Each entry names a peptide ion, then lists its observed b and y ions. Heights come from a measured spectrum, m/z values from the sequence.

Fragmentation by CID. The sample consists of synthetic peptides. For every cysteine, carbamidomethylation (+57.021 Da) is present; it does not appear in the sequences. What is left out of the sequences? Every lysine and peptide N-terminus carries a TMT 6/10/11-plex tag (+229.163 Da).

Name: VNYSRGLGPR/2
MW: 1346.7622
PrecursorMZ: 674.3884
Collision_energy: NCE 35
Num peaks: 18
329.193 38 y_3
425.243 25 b_5^2
442.277 12 y_4
443.282 38 b_2
453.251 12 y_8^2
499.299 100 y_5
510.273 25 y_9^2
538.806 25 b_8^2
587.333 88 b_9^2
606.345 12 b_3
655.400 25 y_6
693.377 12 b_4
849.478 50 b_5
905.495 12 y_8
906.500 25 b_6
1019.584 50 b_7
1076.605 12 b_8
1173.658 50 b_9

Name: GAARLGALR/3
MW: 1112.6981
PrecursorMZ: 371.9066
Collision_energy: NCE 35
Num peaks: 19
175.119 33 y_1
208.634 2 y_4^2
265.176 4 y_5^2
287.192 5 b_1
288.203 12 y_2
293.187 45 b_4^2
343.227 18 y_6^2
349.729 6 b_5^2
358.229 62 b_2
359.240 27 y_3
378.240 3 b_6^2
413.758 43 b_7^2
414.264 66 y_8^2
416.262 99 y_4
429.266 26 b_3
470.301 100 b_8^2
529.346 40 y_5
826.510 2 b_7
827.521 1 y_8

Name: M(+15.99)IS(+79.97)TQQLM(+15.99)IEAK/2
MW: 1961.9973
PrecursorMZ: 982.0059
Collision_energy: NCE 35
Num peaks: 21
376.276 5 y_1
377.206 3 b_1
447.313 7 y_2
490.290 3 b_2
576.355 5 y_3
689.440 4 y_4
793.907 3 y_11^2
836.475 5 y_5
886.394 4 b_5
949.559 100 y_6
1014.453 2 b_6
1077.618 3 y_7
1127.537 2 b_7
1205.676 2 y_8
1274.572 1 b_8
1306.724 6 y_9
1387.656 2 b_9
1473.722 1 y_10
1516.699 2 b_10
1586.806 1 y_11
1587.736 2 b_11

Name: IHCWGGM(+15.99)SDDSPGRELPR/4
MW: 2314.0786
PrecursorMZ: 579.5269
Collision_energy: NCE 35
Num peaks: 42
175.119 1 y_1
240.660 2 b_2^2
272.172 1 y_2
275.496 1 y_7^3
320.676 10 b_3^2
343.254 8 b_1
364.214 1 y_6^2
385.256 3 y_3
412.741 3 y_7^2
413.715 13 b_4^2
442.226 7 b_5^2
456.257 100 y_8^2
459.214 1 y_12^3
470.737 10 b_6^2
478.221 2 y_13^3
480.313 35 b_2
514.298 31 y_4
544.254 15 b_7^2
559.255 29 y_15^3
571.283 12 y_10^2
587.770 1 b_8^2
601.270 2 b_14^3
612.598 20 y_16^3
614.799 15 y_11^2
640.344 17 b_3
644.284 3 b_15^3
645.284 15 b_9^2
658.284 6 y_17^3
670.399 15 y_5
681.979 2 b_16^3
688.317 8 y_12^2
702.797 42 b_10^2
714.330 12 b_17^3
716.828 20 y_13^2
745.339 77 y_14^2
746.313 21 b_11^2
826.423 2 b_4
838.378 15 y_15^2
883.445 2 b_5
911.506 2 y_8
918.394 2 y_16^2
940.466 2 b_6

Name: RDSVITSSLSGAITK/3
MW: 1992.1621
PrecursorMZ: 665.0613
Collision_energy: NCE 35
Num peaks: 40
251.153 2 b_2^2
331.226 2 y_4^2
344.203 2 b_4^2
376.276 24 y_1
386.271 2 b_1
400.745 2 b_5^2
403.253 2 y_6^2
451.269 5 b_6^2
477.323 72 y_2
494.785 4 b_7^2
501.298 5 b_2
538.301 25 b_8^2
588.330 4 b_3
590.407 42 y_3
594.843 20 b_9^2
597.351 2 y_10^2
638.359 35 b_10^2
653.893 13 y_11^2
666.870 2 b_11^2
687.399 3 b_4
702.388 100 b_12^2
703.427 15 y_12^2
718.466 33 y_5
746.943 2 y_13^2
758.930 74 b_13^2
800.483 10 b_5
804.456 4 y_14^2
805.498 36 y_6
809.454 20 b_14^2
901.530 2 b_6
918.582 34 y_7
988.562 2 b_7
1005.614 2 y_8
1075.594 3 b_8
1092.646 2 y_9
1188.679 3 b_9
1193.694 1 y_10
1275.711 1 b_10
1332.732 1 b_11
1403.769 2 b_12